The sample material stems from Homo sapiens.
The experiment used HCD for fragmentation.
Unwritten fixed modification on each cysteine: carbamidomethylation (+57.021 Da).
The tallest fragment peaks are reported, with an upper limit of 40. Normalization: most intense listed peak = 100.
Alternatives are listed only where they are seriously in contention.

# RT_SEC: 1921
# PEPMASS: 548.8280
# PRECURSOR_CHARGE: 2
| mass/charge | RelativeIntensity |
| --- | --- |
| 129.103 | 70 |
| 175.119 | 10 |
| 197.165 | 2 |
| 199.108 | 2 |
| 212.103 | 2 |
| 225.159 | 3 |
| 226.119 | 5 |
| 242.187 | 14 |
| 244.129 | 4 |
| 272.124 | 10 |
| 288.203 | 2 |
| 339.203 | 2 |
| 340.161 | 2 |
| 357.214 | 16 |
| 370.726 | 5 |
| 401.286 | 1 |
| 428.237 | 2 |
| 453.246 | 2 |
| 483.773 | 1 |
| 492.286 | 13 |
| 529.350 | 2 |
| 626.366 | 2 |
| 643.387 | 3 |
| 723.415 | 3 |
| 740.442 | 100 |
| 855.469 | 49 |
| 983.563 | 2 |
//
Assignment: LKDPNQLIR (secure)
Modifications: none
Elemental formula: C48H85N15O14
Residues whose order the peaks leave open: none
Assignments: 740.442 -> y6 | 855.469 -> y7 | 357.214 -> b3 | 242.187 -> b2 | 492.286 -> y8(2+) | 175.119 -> y1 | 370.726 -> y6(2+) | 244.129 -> KD internal | 225.159 -> b2-NH3 | 643.387 -> y5 | 723.415 -> y6-NH3 | 288.203 -> y2 | 453.246 -> PNQL internal | 340.161 -> PNQ internal | 339.203 -> b3-H2O | 626.366 -> y5-NH3 | 428.237 -> y7(2+) | 212.103 -> PN internal | 983.563 -> y8 | 529.350 -> y4 | 483.773 -> y8-NH3(2+) | 401.286 -> y3